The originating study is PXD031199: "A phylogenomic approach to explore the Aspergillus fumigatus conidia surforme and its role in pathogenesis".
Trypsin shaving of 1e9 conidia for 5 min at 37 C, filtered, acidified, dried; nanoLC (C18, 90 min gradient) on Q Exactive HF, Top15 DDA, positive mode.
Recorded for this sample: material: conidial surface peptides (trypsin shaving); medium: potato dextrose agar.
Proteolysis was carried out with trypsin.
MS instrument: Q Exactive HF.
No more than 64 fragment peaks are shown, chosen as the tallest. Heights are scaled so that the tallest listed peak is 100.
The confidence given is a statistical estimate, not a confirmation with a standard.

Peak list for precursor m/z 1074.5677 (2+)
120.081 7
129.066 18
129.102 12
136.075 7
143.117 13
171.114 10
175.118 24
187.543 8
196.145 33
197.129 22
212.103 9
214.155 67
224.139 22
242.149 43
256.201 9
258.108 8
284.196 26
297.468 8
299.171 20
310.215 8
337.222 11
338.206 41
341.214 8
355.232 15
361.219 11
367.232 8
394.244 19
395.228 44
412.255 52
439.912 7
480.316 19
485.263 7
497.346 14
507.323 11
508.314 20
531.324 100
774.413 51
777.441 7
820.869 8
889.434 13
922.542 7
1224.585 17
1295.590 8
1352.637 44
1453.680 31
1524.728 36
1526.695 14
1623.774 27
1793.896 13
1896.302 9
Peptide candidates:
* QILGIVATGASTFDQDGISVR	0.99
PTMs: none
Elemental formula: C93H154N26O32
Calculated monoisotopic mass: 2147.1222 Da
Precursor mass error: -0.7 ppm
Explained intensity: 76%
Cleavages seen: 13 of 20
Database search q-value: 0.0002
Measured neutral mass: 2147.121 Da
Fragment matches: imm(F) (120.081), internal GA (129.066), internal LG-CO (143.117), internal LG (171.114), y1 (175.118), a2 (214.155), b2-H2O (224.139), b2 (242.149), internal ILG (284.196), b3-H2O (337.222), b3-NH3 (338.206), internal GIVA (341.214), b3 (355.232), y3 (361.219), b4-H2O (394.244), b4-NH3 (395.228), b4 (412.255), b5-H2O (507.323), b5-NH3 (508.314), y5 (531.324), y7 (774.413), y8 (889.434), y11 (1224.585), y13 (1352.637), y14 (1453.680), y15 (1524.728), y16 (1623.774), y18 (1793.896)